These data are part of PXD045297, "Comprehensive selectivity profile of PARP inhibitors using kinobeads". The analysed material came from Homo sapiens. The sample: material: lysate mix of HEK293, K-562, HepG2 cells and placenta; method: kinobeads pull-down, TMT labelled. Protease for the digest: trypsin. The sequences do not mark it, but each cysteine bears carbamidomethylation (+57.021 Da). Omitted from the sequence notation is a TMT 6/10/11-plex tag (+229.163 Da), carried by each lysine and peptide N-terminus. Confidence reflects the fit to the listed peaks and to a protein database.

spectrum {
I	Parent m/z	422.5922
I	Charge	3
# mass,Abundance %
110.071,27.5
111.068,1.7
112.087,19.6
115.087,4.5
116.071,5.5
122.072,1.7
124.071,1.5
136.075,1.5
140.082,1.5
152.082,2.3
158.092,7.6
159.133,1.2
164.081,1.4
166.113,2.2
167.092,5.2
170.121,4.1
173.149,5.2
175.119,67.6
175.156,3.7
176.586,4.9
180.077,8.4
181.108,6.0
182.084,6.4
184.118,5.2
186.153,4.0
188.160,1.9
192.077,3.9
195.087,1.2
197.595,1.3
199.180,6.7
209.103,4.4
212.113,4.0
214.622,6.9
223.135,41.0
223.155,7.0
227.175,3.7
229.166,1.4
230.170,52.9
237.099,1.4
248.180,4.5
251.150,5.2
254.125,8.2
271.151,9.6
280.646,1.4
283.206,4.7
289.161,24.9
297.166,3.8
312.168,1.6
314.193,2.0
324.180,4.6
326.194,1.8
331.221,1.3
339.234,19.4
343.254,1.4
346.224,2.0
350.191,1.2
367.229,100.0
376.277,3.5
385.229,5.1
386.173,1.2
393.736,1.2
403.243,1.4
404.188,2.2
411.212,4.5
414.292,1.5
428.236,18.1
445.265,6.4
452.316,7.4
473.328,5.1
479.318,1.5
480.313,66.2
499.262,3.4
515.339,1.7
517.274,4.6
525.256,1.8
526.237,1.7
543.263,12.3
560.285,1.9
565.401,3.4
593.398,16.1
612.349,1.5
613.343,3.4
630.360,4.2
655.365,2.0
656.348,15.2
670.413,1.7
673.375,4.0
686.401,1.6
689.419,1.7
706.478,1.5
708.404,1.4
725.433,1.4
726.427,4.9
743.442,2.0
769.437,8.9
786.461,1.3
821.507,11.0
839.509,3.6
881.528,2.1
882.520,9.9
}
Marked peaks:
y1: 175.119
y2: 331.221
y2++: 166.113
y3: 445.265
y3++: 223.135
y4: 560.285
y4++: 280.646
y5: 673.375
y6: 786.461
y6++: 393.736
b1: 367.229
b1++: 184.118
b2: 480.313
b3: 593.398
b4: 706.478
b5: 821.507
y1-NH3: 158.092
y2-NH3: 314.193
y3-NH3: 428.236
y3-NH3++: 214.622
y4-NH3: 543.263
y5-H2O: 655.365
y5-NH3: 656.348
y6-NH3: 769.437
y7-H2O: 881.528
y7-NH3: 882.520
a1: 339.234
a2: 452.316
a3: 565.401
internal LI-CO: 199.180
internal LI: 227.175
internal NR: 271.151
internal IDNR: 499.262
immonium H: 110.071
immonium R-NH3: 112.087
cleaved tag: 230.170
Top hit: HLIIDNRR
Reliability: secure, 99%
Lower-ranked matches: nothing close
PTMs: only the fixed ones; Elemental formula: C52[13C]4H97N18[15N]O14; Calculated mass: 1264.7567 Da; Explained intensity: 72%; Termini: one end was not made by the enzyme; Residues the ladder does not order: none